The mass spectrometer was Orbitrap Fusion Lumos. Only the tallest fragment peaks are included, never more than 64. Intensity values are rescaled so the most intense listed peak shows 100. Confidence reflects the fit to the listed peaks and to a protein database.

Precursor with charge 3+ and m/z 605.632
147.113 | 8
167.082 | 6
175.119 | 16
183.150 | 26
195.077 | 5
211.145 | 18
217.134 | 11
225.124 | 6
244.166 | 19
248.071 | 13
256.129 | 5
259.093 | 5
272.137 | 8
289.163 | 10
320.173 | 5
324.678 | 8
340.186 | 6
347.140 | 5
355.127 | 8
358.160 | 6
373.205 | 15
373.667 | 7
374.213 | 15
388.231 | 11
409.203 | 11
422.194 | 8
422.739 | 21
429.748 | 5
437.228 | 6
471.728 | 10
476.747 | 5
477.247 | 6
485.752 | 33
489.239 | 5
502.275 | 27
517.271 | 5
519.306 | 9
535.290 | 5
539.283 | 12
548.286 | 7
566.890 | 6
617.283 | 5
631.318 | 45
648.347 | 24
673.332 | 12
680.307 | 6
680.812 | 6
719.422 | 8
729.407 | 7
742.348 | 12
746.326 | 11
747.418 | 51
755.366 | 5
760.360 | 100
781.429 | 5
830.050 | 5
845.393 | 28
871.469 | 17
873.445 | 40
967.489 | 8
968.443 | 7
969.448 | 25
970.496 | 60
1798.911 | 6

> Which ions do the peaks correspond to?
y(1) +R at 175.119 | y(2) +N at 289.163 | y(3) +V at 388.231 | y(4) +N at 502.275 | y(5) +E at 631.318 | y(6) +E at 760.360 | y(7) +L at 873.445 | y(7)++ at 437.228 | y(8) +P at 970.496 | y(8)++ at 485.752 | y(9)++ +V at 535.290 | b(5) at 617.283 | b(6) +E at 746.326 | b(6)++ at 373.667 | b(7) +V at 845.393 | b(8)++ +P at 471.728 | y(2)-NH3 at 272.137 | y(6)-H2O at 742.348 | y(8)-H2O++ at 476.747 | b(5)-H3PO4 at 519.306 | b(6)-H3PO4 at 648.347 | b(6)-H3PO4++ at 324.678 | b(7)-H3PO4 at 747.418 | b(7)-H3PO4++ at 374.213 | b(8)-H3PO4++ at 422.739 | int. PL-CO at 183.150 | int. PL at 211.145 | int. EE at 259.093 | int. PLE at 340.186

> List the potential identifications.
1. AKS[Phospho]HLEVPLEENVNR (high)

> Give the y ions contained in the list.
y1, y2, y3, y4, y5, y6, y7, y8 and y9.

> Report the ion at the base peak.
Ion y(6) is the peak at m/z 760.360: the last 6 residues (EENVNR), charge 1+.

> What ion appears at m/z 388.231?
m/z 388.231 corresponds to y(3), i.e. the last 3 residues (VNR), charge 1+.